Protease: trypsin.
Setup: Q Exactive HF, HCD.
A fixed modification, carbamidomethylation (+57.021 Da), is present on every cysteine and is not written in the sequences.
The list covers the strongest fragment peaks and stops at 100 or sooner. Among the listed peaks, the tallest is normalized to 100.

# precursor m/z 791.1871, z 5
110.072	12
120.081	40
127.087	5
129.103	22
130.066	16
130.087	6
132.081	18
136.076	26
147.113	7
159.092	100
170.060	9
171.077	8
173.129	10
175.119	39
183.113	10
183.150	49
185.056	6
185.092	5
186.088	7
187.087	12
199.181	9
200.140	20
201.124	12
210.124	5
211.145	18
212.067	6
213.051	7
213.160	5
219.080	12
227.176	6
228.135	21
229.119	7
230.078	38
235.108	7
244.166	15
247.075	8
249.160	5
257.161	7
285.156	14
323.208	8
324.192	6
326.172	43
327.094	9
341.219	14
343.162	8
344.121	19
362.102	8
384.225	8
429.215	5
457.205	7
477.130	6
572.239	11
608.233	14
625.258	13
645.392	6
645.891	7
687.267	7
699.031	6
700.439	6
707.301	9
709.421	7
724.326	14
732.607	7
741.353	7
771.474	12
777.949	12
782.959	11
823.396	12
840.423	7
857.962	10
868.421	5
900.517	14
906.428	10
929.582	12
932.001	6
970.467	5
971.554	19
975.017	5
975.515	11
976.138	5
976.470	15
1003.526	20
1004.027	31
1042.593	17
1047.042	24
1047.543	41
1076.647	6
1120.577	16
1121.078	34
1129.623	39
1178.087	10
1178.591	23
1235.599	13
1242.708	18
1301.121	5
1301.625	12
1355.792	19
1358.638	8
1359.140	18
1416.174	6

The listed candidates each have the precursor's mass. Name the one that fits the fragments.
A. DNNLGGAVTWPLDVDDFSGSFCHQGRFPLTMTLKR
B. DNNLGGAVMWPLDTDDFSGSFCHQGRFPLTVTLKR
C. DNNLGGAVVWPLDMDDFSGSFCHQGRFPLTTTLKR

C: DNNLGGAVVWPLDMDDFSGSFCHQGRFPLTTTLKR. Ion matches (b and y): 5 for A, 6 for B and 21 for C.

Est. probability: 99%
Assigned peaks:
Imm-W	159.09
internal-PLD	326.17
y(18)^2 13C	1047.54
Imm-F	120.08
y(1)	175.12
b(2)	230.08
y(19)^2 13C	1121.08
y(17)^2 13C	1004.03
y(18)^2	1047.04
y(20)^2 13C	1178.59
internal-LGG	228.14
y(17)^2	1003.53
y(3)-NH3^2	200.14
b(3)	344.12
y(23)^2 13C	1359.14
y(19)^2	1120.58
y(25)^3 13C	976.47
b(8)-NH3	724.33
internal-NLG	285.16
b(7)-NH3	625.26
y(21)^2	1235.60
Imm-H	110.07
y(13)^2	777.95
y(8)	929.58
y(22)^2 13C	1301.63
b(9)-NH3	823.40
y(16)^2 13C	975.52
internal-PLDMD	572.24
y(14)^2	857.96
y(20)^2	1178.09
b(3)-NH3	327.09
internal-DMD	362.10
y(23)^2	1358.64
b(4)	457.21
y(12)^2	709.42
internal-PLDMDD	687.27
b(2)-NH3	213.05
internal-GGA	186.09
y(11)^2 13C	645.89
b(8)	741.35
b(9)	840.42
y(11)^2	645.39
internal-DMDD	477.13
b(2)-H2O	212.07
y(9)	1076.65
y(22)^2	1301.12
y(16)^2	975.02
y(25)^3	976.14